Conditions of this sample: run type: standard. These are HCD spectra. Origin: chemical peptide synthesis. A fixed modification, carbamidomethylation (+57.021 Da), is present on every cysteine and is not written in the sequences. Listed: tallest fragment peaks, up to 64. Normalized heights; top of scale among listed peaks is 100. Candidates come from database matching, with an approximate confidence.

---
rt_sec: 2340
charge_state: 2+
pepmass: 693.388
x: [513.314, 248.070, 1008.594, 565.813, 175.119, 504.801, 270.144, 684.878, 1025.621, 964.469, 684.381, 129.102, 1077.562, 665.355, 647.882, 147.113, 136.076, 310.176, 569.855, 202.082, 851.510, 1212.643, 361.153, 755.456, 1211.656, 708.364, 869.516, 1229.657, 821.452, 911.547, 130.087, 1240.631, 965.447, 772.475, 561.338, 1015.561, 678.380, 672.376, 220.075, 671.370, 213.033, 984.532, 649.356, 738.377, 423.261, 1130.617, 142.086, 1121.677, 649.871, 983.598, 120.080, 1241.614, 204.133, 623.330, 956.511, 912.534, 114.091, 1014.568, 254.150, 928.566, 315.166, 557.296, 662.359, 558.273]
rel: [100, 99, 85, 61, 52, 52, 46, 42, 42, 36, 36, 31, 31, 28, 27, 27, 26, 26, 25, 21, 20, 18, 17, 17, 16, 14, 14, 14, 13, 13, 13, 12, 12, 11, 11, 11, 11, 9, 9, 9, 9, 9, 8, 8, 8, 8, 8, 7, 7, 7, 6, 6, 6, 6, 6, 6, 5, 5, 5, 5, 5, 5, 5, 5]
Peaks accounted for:
ion	m/z
y(1)	175.119
a(2)	220.075
b(2)	248.070
internal-PGV	254.150
internal-VSQ	315.166
b(3)	361.153
y(9)-NH3++	504.801
y(9)++	513.314
y(10)-NH3++	561.338
y(10)++	569.855
y(11)++	649.871
parent-H2O++	684.381
parent-NH3++	684.878
y(6)-NH3	755.456
y(6)	772.475
y(8)-NH3	911.547
y(8)	928.566
y(9)-NH3	1008.594
y(9)	1025.621
y(10)-NH3	1121.677
b(11)	1211.656
Proposed peptides: {"SCLPGVSQLLRR": "99%"}
Theoretical neutral mass: 1384.7609 Da; Matched intensity: 50%; Backbone bonds with an ion: 6 of 11